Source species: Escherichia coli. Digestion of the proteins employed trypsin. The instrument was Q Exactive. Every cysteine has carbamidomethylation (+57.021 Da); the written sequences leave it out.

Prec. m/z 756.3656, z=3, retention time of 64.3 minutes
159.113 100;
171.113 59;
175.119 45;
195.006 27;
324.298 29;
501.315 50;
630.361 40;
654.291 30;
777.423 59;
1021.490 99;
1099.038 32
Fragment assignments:
171.113,b2+
175.119,y1+
501.315,y4+
630.361,y5+
777.423,y6+
1021.490,y8+
Leading candidate: AVGSETSSLQASQDEFENLVR
Estimated confidence: good
Modified residues: none
Elemental formula: C94H151N27O38
Monoisotopic mass: 2266.0713 Da
Precursor error: +1.6 ppm
Bond coverage: 6 of 20
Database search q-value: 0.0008
Protein's organism: Escherichia coli
Residues whose order the peaks leave open: A1-V2, G3-Q13, D14-E15, N18-V20